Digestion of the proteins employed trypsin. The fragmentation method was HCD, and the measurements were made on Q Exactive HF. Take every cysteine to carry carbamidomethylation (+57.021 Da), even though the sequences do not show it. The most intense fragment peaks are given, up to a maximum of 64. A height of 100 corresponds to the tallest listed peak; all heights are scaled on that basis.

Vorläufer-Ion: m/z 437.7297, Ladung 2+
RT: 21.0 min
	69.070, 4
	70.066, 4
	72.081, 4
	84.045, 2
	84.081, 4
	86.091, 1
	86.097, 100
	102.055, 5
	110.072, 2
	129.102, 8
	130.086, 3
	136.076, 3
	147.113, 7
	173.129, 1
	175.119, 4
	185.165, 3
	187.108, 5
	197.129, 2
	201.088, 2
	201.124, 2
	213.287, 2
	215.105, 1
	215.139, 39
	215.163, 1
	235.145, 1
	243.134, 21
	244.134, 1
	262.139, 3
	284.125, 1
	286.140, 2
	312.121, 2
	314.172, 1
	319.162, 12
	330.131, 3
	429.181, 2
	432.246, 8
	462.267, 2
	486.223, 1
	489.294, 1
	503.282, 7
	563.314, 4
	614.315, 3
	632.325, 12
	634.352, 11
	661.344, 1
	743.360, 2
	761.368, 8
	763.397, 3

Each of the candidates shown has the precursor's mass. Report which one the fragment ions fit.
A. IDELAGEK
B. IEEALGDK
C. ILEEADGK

Which one? B, IEEALGDK. Counting the matched b and y ions gives 2 for A, 8 for B and 3 for C.

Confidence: very high
Marked peaks:
- y1, 147.113
- y2, 262.139
- y3, 319.162
- y4, 432.246
- y5, 503.282
- y6, 632.325
- y7, 761.368
- b2, 243.134
- y1-18, 129.102
- y1-17, 130.086
- y6-18, 614.315
- y7-18, 743.360
- a2, 215.139
- int. EA, 201.088
- int. LGD, 286.140
- int. EEA-18, 312.121
- int. EAL, 314.172
- int. EEA, 330.131
- imm E-18, 84.045
- imm K-17, 84.081
- imm L/I, 86.097
- imm E, 102.055